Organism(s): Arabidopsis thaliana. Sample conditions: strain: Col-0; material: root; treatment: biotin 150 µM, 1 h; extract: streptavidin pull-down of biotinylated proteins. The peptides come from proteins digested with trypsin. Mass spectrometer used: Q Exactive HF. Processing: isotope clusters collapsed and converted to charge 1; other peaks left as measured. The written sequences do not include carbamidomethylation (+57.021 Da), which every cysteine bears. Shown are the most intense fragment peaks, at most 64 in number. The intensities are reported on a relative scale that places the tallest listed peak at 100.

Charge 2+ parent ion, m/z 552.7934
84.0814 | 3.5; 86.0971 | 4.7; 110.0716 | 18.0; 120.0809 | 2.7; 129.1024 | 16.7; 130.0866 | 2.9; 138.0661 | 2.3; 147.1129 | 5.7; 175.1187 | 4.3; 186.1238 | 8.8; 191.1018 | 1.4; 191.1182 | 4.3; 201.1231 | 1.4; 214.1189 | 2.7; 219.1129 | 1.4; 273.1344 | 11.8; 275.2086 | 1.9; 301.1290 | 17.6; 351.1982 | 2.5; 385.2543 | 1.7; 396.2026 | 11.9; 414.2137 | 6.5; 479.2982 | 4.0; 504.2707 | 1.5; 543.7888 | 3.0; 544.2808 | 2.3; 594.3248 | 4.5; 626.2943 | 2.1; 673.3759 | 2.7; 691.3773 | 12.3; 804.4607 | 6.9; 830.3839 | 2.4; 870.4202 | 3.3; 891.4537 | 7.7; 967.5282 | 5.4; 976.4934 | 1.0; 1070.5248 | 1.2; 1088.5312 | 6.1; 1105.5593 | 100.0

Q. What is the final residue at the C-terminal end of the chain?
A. K, lysine.

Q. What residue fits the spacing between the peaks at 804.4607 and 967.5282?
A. Measured gap 163.0675 versus residue mass 163.0633: a match to tyrosine (Y).

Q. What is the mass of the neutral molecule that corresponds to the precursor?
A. 1103.572 Da, the result of (m/z minus 1.00728) times 2.

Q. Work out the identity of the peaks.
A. {"84.0814": "imm K-NH3", "86.0971": "imm L/I", "110.0716": "imm H", "120.0809": "imm F", "129.1024": "y(1)-H2O+", "130.0866": "y(1)-NH3+", "147.1129": "y(1)+", "273.1344": "a(2)+", "275.2086": "y(2)+", "301.1290": "b(2)+", "396.2026": "b(3)-H2O+", "414.2137": "b(3)+", "479.2982": "y(4)+", "543.7888": "precursor-H2O++", "544.2808": "precursor-NH3++", "594.3248": "y(5)+", "626.2943": "b(5)+", "691.3773": "y(6)+", "804.4607": "y(7)+", "830.3839": "b(7)+", "967.5282": "y(8)+"}

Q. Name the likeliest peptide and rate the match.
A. HYLPN[+0.9840]GFKK (99%)

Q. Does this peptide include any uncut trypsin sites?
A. Yes, 1: after K8.

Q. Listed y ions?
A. y1, y2, y4, y5, y6, y7 and y8.

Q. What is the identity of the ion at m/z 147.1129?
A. That's y(1)+ at m/z 147.1129, in other words the last residue (K), charge 1+.

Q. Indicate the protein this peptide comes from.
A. Large ribosomal subunit protein eL32y (RPL32B, Q9FHG2), residues 66 to 74 (other genes whose proteins hold it: 1).